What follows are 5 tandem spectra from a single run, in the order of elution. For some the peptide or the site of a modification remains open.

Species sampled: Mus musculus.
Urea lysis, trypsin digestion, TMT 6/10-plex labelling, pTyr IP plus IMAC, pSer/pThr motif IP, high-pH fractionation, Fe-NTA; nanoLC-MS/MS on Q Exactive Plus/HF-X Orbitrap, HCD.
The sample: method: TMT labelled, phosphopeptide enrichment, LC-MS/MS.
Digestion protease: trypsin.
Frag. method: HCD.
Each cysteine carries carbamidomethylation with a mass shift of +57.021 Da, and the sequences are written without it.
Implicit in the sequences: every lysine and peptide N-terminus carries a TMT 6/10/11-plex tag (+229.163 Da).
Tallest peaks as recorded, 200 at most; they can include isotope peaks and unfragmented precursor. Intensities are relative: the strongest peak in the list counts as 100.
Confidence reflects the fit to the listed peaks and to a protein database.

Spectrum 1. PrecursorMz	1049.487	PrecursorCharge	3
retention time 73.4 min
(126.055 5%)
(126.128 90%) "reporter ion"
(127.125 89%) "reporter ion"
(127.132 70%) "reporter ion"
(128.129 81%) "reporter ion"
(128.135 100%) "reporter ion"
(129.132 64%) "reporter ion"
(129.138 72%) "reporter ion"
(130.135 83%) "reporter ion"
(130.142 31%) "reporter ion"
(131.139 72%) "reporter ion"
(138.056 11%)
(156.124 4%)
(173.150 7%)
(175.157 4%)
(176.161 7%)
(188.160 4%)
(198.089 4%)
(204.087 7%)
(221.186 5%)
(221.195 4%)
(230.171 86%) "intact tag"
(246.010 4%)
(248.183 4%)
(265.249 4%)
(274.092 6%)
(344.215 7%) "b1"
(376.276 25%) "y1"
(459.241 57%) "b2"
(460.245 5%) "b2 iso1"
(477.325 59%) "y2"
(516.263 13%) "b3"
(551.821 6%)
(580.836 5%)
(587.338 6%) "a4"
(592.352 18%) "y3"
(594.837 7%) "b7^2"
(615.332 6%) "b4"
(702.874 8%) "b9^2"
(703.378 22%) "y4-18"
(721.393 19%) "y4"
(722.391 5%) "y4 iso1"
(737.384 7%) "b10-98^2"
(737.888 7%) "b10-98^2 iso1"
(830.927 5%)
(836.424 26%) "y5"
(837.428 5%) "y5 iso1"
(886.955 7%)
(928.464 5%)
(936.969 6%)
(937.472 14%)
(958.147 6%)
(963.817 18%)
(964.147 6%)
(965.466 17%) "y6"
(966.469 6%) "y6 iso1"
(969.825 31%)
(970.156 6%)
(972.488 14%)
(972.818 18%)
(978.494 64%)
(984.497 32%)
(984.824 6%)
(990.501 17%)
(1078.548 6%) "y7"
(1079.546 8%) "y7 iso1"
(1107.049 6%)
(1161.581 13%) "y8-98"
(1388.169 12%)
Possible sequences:
1) NDGVKESSES[+79.9663]TNTT[+79.9663]IEDEDTK (prob. 0.55)
2) NDGVKESSES[+79.9663]TNT[+79.9663]TIEDEDTK (prob. 0.10)
3) NDGVKESSES[+79.9663]T[+79.9663]NTTIEDEDTK (prob. 0.10)
4) NDGVKESS[+79.9663]ESTNTT[+79.9663]IEDEDTK (prob. 0.05)
Too few site-determining ions to place the modification firmly.
Protein: Calcium/calmodulin-dependent protein kinase type II subunit alpha (Camk2a, P11798)

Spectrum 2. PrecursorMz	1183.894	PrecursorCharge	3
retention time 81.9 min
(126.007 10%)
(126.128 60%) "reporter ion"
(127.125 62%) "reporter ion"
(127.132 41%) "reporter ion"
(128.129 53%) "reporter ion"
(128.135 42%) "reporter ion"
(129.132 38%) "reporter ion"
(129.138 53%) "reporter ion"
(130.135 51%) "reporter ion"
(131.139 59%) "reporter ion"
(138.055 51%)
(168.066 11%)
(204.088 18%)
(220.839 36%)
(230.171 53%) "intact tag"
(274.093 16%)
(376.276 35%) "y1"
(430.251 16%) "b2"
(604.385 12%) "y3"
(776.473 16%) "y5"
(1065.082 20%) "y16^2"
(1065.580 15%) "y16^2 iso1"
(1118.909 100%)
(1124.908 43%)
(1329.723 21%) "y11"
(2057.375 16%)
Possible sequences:
1) AEGAGT[+79.9663]EEEGT[+79.9663]PKESEPQAAADATEVK (prob. 0.55)

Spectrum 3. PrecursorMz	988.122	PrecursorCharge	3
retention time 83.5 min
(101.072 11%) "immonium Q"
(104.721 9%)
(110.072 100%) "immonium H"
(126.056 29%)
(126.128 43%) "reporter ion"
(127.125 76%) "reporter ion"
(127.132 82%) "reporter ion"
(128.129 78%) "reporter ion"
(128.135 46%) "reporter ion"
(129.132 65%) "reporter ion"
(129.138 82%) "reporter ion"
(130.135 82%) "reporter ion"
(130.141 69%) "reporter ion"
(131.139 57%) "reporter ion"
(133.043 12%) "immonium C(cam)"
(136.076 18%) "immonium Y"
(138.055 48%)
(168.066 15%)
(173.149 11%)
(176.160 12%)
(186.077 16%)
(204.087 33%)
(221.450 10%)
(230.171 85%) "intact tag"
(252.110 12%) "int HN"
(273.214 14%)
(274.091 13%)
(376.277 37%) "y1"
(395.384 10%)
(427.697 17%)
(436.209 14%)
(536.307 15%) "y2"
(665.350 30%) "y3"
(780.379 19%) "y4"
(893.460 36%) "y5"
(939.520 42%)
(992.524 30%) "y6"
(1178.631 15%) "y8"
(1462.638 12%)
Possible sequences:
1) ES[+79.9663]NSNQCVYAAHNSVVIDECK (prob. 0.45)
2) ESNS[+79.9663]NQCVYAAHNSVVIDECK (prob. 0.45)
Too few site-determining ions to place the modification firmly.

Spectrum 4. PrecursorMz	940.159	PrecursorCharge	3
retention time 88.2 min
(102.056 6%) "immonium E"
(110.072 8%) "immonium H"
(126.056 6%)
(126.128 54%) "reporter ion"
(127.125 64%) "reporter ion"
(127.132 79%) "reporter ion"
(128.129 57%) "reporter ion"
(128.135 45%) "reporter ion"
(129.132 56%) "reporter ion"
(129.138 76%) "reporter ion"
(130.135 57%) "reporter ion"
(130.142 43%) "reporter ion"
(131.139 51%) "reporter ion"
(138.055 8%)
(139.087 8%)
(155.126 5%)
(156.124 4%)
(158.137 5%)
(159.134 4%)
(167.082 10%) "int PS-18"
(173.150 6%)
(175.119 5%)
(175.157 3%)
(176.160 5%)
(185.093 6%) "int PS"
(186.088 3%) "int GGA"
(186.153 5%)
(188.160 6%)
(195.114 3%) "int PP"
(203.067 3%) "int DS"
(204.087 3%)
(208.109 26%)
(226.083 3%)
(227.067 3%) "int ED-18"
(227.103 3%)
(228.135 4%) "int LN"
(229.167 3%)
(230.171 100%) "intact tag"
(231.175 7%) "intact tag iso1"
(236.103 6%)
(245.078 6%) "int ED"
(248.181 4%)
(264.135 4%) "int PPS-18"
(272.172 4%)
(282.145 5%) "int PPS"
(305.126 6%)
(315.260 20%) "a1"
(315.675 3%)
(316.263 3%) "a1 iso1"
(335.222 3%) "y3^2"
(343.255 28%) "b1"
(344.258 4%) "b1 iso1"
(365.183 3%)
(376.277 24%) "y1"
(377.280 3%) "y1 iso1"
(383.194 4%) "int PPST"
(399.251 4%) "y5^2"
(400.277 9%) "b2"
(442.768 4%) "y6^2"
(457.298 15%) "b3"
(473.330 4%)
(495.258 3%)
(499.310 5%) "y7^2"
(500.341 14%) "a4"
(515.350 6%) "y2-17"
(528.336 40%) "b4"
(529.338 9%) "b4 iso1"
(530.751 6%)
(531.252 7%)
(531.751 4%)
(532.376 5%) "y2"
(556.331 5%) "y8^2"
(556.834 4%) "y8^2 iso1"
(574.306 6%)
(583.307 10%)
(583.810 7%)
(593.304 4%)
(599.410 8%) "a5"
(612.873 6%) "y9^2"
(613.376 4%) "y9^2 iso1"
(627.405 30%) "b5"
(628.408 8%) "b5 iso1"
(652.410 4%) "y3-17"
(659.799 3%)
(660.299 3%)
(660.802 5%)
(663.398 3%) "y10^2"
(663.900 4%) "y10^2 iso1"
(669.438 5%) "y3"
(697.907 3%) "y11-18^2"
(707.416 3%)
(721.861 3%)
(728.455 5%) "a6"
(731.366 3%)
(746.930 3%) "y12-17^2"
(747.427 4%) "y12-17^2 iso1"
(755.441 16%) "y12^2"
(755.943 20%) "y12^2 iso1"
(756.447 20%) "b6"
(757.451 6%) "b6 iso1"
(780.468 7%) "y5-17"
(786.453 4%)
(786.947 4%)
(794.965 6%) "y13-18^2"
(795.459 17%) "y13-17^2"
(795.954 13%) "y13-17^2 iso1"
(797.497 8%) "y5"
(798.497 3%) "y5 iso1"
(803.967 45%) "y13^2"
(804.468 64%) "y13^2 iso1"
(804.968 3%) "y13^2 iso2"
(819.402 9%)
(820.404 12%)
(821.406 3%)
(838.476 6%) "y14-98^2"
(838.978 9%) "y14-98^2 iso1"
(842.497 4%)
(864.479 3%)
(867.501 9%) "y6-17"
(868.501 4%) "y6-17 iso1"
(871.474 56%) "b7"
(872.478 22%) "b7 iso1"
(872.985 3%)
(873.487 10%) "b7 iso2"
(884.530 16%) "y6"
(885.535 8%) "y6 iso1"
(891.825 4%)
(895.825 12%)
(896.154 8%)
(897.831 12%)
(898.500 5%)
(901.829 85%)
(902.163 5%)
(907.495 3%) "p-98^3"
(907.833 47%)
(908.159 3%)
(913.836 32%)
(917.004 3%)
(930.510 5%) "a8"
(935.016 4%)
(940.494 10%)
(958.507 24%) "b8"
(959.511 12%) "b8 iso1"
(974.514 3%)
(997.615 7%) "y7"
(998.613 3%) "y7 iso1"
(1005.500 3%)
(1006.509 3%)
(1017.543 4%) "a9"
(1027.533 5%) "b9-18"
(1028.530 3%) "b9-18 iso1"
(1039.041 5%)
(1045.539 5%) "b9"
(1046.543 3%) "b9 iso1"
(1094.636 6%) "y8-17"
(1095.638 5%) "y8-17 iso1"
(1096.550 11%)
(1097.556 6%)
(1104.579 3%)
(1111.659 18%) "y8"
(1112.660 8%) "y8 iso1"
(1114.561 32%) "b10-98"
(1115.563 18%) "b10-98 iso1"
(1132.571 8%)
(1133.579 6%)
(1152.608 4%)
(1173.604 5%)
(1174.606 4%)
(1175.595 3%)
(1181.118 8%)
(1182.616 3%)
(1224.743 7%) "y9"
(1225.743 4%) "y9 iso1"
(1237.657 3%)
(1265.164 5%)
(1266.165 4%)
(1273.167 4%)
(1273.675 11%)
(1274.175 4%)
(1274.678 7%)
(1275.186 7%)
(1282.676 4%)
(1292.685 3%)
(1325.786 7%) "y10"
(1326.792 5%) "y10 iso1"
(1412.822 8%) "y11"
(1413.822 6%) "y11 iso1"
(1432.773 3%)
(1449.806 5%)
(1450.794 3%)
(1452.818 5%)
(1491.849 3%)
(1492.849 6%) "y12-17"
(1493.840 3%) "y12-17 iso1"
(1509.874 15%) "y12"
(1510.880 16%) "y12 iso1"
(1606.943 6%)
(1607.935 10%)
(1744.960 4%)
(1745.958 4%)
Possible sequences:
1) LGGAVEDSSS[+79.9663]PPSTLNLSGAHRK (prob. 0.99)
Calculated mass: 2817.4428 Da; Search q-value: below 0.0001; Protein: Caytaxin (Atcay, Q8BHE3)

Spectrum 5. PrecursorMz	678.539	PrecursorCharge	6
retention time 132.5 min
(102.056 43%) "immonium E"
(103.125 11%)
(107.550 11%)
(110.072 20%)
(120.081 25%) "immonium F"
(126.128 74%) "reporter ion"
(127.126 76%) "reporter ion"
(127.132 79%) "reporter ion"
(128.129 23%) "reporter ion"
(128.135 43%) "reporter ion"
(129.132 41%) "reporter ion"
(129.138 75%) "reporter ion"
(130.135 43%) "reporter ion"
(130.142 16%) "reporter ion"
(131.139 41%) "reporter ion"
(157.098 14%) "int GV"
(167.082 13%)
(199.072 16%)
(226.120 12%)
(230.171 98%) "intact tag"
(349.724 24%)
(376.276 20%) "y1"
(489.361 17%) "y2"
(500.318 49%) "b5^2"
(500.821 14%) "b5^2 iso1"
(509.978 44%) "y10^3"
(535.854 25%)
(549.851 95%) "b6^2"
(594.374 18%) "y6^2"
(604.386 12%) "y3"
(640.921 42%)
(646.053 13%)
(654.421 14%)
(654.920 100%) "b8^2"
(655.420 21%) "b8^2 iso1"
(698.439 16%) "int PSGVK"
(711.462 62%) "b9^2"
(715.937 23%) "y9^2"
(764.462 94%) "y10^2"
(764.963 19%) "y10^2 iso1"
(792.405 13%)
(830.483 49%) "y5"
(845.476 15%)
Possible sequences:
1) ESVPKVPLLFSDEEDS[+79.9663]EVPSGVKPEDLK (prob. 0.50)
2) ESVPKVPLLFS[+79.9663]DEEDSEVPSGVKPEDLK (prob. 0.40)
Too few site-determining ions to place the modification firmly.
Protein: WASH complex subunit 2 (Washc2, Q6PGL7)